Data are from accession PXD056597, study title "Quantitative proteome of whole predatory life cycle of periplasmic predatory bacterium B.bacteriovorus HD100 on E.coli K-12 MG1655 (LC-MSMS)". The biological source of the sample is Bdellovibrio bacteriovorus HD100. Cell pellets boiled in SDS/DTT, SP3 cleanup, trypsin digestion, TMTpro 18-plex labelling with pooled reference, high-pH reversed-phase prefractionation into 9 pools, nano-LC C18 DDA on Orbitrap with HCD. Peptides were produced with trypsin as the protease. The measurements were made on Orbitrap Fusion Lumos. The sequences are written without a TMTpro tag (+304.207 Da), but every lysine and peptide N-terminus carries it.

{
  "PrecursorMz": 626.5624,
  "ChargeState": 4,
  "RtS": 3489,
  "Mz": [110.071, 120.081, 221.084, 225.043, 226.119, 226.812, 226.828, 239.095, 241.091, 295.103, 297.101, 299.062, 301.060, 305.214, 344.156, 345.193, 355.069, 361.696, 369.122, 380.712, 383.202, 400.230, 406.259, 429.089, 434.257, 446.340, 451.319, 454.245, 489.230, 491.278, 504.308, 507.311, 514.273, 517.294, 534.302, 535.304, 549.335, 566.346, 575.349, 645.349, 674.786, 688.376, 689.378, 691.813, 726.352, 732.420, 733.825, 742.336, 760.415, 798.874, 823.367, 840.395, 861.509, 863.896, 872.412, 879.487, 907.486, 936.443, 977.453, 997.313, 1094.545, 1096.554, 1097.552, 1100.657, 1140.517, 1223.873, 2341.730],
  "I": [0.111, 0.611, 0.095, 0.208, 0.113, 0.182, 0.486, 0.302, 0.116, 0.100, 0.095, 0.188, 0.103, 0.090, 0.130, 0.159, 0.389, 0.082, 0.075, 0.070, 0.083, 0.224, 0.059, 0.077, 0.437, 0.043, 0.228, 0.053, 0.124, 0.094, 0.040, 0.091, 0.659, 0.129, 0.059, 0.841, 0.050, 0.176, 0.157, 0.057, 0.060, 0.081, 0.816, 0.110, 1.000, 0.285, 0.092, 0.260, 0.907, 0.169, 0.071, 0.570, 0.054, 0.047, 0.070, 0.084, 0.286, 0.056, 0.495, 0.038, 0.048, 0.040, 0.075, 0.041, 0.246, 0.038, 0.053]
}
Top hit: ETPGAFLTNQYHNPDNPQR
Match probability: 0.99
PTMs: only the fixed ones
Molecular formula: C103[13C]7H164N30[15N]2O35
Calculated monoisotopic mass: 2502.2212 Da
Error: -0.3 ppm
Backbone bonds with an ion: 14 of 18
From protein: Cystathionine beta-synthase (Bd3796, Q6MGX3)
Position in protein: 138-156
Observed mass: 2502.220 Da
Order taken from the database: N9-Q10, P14-D15, P17-R19
Identified fragments: [(110.071, "imm(H)"), (120.081, "imm(F)"), (226.119, "internal PQ"), (305.214, "whole tag"), (344.156, "internal TNQ"), (383.202, "y3-NH3"), (400.230, "y3"), (406.259, "a1"), (434.257, "b1"), (489.230, "y8^2"), (507.311, "a2"), (514.273, "y4"), (517.294, "b2-H2O"), (535.304, "b2"), (689.378, "b4"), (691.813, "y11^2"), (726.352, "y6"), (732.420, "a5"), (733.825, "y12-NH3^2"), (742.336, "y12^2"), (760.415, "b5"), (798.874, "y13^2"), (823.367, "y7-NH3"), (840.395, "y7"), (863.896, "y14-NH3^2"), (872.412, "y14^2"), (879.487, "a6"), (907.486, "b6"), (936.443, "y16^2"), (977.453, "y8"), (1140.517, "y9")]